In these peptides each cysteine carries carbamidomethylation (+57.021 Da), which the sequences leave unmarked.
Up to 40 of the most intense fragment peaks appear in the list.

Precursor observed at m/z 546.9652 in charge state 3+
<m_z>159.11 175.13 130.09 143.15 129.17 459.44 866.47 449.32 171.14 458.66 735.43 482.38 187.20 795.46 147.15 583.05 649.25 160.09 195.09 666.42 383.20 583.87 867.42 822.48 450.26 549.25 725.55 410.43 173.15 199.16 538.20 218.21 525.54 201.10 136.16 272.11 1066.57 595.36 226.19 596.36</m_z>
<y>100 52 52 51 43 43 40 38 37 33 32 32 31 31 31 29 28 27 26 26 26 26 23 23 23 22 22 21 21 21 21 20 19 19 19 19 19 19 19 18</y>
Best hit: VSGVTESLAEAIVAHR
Estimated probability: 99%
Mods: none; Calculated mass: 1637.8737 Da; Precursor mass error: +0.1 ppm; Backbone bonds with an ion: 9 of 15; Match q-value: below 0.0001; Measured neutral mass: 1637.874 Da; Order not shown by the fragments: V1-S2, G3-E6, S7-L8, A14-H15
Peak assignments: a2 = 159.11, y1 = 175.13, y8 = 866.47, y4 = 482.38, b2 = 187.20, y7 = 795.46, y12++ or y6-NH3 = 649.25, y6 = 666.42, y3 = 383.20, y8 isotope = 867.42, y10 = 1066.57, y5 = 595.36, b3-H2O = 226.19

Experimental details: This sample is of Mycolicibacterium smegmatis origin. Experimental condition: material: whole cells; medium: Middlebrook 7H9; time: mid-exponential phase (OD600 0.8); genotype: nagA deletion mutant. The protease here was trypsin. The experiment used Orbitrap Fusion as its mass spectrometer. Fragment tolerance: 0.5 m/z.